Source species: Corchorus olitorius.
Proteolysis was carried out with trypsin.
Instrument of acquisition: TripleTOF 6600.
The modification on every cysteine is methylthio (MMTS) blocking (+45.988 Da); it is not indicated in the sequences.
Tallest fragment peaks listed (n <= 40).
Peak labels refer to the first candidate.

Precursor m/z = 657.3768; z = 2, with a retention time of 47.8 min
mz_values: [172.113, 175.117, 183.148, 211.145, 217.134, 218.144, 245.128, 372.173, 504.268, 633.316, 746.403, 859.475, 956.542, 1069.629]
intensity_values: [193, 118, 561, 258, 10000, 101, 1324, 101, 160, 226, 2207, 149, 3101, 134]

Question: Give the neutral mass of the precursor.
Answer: Subtract 1.00728 from the m/z and multiply the result by 2: 1312.739 Da.

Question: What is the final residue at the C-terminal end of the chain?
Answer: Arginine, written R.

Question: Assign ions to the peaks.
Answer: a2 = 217.13, y8 = 956.54, y6 = 746.40, b2 = 245.13, int(LP-CO) = 183.15, int(LP) = 211.15, y5 = 633.32, y4 = 504.27, y7 = 859.48, y9 = 1069.63, y1 = 175.12, int(IEE) = 372.17

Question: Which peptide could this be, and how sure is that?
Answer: MILPIIEELSR
Probability correct: 99%

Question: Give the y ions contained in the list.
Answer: y1, y4, y5, y6, y7, y8 and y9.

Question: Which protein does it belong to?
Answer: Thioredoxin (COLO4_09407, A0A1R3KC15), residues 109 to 119.

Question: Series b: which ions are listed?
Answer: b2.